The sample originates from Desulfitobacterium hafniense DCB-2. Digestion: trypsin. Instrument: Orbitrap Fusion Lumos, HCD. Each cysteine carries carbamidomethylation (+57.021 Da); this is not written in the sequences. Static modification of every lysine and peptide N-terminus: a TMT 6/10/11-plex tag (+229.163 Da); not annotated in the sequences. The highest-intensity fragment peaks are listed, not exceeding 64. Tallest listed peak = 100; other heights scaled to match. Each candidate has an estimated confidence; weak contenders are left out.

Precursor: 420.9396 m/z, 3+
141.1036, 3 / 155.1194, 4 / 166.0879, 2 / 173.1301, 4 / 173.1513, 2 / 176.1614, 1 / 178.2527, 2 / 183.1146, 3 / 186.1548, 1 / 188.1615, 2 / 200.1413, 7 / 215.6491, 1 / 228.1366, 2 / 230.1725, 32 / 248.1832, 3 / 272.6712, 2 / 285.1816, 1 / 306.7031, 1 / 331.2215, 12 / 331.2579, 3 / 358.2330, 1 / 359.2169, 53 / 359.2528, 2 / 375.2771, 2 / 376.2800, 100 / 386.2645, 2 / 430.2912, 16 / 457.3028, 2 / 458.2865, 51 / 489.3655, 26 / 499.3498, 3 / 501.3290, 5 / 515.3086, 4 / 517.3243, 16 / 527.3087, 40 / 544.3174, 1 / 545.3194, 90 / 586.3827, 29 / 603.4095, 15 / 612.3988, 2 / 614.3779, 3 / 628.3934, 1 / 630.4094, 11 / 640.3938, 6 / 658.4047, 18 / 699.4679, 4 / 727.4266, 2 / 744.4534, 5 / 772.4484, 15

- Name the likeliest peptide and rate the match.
  EVSLNIK - 99%

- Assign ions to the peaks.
  200.1413	internal-LN-CO
228.1366	internal-LN
230.1725	cleaved tag
331.2215	a1
359.2169	b1
359.2528	y1-NH3
376.2800	y1
430.2912	a2
458.2865	b2
489.3655	y2
517.3243	a3
527.3087	b3-H2O
545.3194	b3
586.3827	y3-NH3
603.4095	y3
630.4094	a4
640.3938	b4-H2O
658.4047	b4
699.4679	y4-NH3
744.4534	a5
772.4484	b5

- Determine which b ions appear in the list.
  b1, b2, b3, b4 and b5.

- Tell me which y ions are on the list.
  y1, y2 and y3.

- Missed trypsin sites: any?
  No, none.